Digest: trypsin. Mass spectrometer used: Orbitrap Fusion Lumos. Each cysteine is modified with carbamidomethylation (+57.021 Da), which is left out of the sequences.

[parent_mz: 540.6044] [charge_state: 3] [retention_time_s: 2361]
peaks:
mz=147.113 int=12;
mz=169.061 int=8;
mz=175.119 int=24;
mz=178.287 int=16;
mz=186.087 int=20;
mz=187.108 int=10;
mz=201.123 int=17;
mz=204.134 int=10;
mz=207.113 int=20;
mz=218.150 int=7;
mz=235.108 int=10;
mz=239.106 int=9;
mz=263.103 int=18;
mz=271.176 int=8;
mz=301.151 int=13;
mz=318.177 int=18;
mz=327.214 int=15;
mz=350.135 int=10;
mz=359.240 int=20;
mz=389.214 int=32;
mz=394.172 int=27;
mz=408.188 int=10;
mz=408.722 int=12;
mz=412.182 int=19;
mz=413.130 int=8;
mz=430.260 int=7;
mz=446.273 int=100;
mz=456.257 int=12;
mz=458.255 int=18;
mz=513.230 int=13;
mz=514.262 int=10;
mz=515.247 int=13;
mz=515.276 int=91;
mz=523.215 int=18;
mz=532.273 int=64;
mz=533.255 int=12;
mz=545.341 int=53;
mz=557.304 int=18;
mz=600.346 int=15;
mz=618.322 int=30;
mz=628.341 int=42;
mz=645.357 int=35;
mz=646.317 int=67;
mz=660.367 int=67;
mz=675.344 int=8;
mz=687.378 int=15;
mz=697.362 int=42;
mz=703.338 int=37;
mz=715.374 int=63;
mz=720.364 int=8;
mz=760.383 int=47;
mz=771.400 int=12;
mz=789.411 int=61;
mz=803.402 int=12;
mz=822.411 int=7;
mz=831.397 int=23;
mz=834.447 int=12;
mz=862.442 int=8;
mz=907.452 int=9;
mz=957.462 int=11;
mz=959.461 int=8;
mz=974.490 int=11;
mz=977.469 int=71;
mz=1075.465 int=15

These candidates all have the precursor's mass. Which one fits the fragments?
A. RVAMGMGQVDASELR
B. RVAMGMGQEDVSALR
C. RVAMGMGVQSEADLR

Pick B, RVAMGMGQEDVSALR.

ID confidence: 99%
Matched peaks:
y1+ 175.119
y3+ 359.240
y4+ 446.273
y5+ 545.341
y6+ 660.367
y7+ 789.411
y9+ 974.490
b3+ 327.214
b4+ 458.255
b5+ 515.276
b6+ 646.317
b7+ 703.338
b8+ 831.397
b10+ 1075.465
y2-NH3+ 271.176
y7-H2O+ 771.400
y9-NH3+ 957.462
a4+ 430.260
a6+ 618.322
a7+ 675.344
a8+ 803.402
int(GQ) 186.087
int(VS) 187.108